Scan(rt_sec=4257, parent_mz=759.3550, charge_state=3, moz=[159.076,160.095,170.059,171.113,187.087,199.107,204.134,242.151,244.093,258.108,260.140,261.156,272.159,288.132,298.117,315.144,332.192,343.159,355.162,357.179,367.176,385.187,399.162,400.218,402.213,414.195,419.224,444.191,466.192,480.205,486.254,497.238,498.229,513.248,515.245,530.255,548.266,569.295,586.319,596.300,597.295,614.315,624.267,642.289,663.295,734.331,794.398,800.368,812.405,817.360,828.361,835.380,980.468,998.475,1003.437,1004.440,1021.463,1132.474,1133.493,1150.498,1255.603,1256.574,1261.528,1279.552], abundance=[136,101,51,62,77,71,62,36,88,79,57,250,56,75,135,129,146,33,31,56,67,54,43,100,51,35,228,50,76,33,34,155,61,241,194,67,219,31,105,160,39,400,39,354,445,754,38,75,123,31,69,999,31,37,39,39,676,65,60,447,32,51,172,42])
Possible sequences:
1. TGLQDVPTWQEWTADESAGGK	99%
PTMs: none
Monoisotopic mass: 2275.0393 Da
Precursor error: +1.7 ppm
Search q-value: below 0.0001
From protein: Probable Xaa-Pro aminopeptidase P (SMACR_08089, A0A8S8ZKU6)
Residues: 160-180
Species: Sordaria macrospora
Residues whose order the peaks leave open: T1-G2, P7-T8, W9-Q10, G20-K21
Interpreted peaks: b2 (159.076) | int(GL) (171.113) | int(PT) (199.107) | y2 (204.134) | int(LQ) (242.151) | int(QD) (244.093) | int(QE) (258.108) | int(TW-CO) (260.140) | y3 (261.156) | b3 (272.159) | int(TW) (288.132) | int(WQ) (315.144) | y4 (332.192) | int(QDV) (343.159) | int(LQD) (357.179) | int(PTW-H2O) (367.176) | int(PTW) (385.187) | b4 (400.218) | int(GLQD) (414.195) | y5 (419.224) | int(WQE) (444.191) | b5-H2O (497.238) | int(PTWQ) (513.248) | b5 (515.245) | y6-H2O (530.255) | y6 (548.266) | a6 (586.319) | b6-H2O (596.300) | b6-NH3 (597.295) | b6 (614.315) | int(PTWQE) (642.289) | y7 (663.295) | y8 (734.331) | b8-H2O (794.398) | b8 (812.405) | y9-H2O (817.360) | int(PTWQEW) (828.361) | y9 (835.380) | y10-H2O (1003.437) | y10-NH3 (1004.440) | y10 (1021.463) | y11-H2O (1132.474) | y11 (1150.498) | b11 (1255.603) | y12-NH3 (1261.528)

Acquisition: The biological source of the sample is Sordaria macrospora. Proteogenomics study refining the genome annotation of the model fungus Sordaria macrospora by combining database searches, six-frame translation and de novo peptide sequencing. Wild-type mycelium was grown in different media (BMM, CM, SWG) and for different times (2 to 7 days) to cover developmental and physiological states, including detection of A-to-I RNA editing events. Experimental condition: strain: R19027 (wild type); genotype: wild type; genome: PRJNA391581; material: mycelium; time: 7 days; medium: BMM liquid medium; method: trypsin digestion, pH 8. Proteolysis: trypsin.